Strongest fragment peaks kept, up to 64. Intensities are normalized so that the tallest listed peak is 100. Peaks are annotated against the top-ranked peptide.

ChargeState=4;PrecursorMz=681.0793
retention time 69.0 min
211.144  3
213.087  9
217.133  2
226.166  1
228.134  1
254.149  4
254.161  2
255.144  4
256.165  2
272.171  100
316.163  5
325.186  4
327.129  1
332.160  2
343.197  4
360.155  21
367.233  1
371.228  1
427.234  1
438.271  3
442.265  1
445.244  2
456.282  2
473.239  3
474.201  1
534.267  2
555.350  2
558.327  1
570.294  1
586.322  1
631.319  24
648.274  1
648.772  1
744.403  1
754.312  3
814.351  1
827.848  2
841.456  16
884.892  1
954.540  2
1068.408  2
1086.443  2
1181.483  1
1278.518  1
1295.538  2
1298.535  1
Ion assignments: [(272.17, "y2 +PR"), (534.27, "y4 +FD"), (631.32, "y5 +P"), (316.16, "y5^2+"), (744.40, "y6 +L"), (841.46, "y7 +P"), (954.54, "y8 +L"), (256.17, "b3 +AIA"), (343.20, "b4 +S"), (456.28, "b5 +L"), (555.35, "b6 +V"), (1068.41, "b10"), (1181.48, "b11 +L"), (1295.54, "b12 +N"), (254.16, "y2-H2O"), (255.14, "y2-NH3"), (325.19, "b4-H2O"), (438.27, "b5-H2O"), (211.14, "int(LP)"), (213.09, "int(PD)"), (228.13, "int(LN)"), (327.13, "int(NPD)"), (360.16, "int(PDF)"), (371.23, "int(ASLV)"), (473.24, "int(PDFI)"), (474.20, "int(NPDF)"), (570.29, "int(PLPFD)"), (586.32, "int(PDFIL)")]
Rank 1: AIASLVSDEELNPDFILPLPFDPR with an iron(III) ion in place of three protons (+52.911 Da) (unlocalised) (fairly confident)
Precursor neutral mass: 2720.288 Da

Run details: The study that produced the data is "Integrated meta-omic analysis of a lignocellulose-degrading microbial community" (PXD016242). Conditions of this sample: organism: SEM1b microbial consortium (Ruminiclostridium thermocellum, Coprothermobacter proteolyticus, Methanothermobacter thermautotrophicus and others); material: cells from culture; medium: spruce cellulose medium; time: 13 h. The digestion used trypsin. The spectra come from Q Exactive, and fragmentation was by HCD.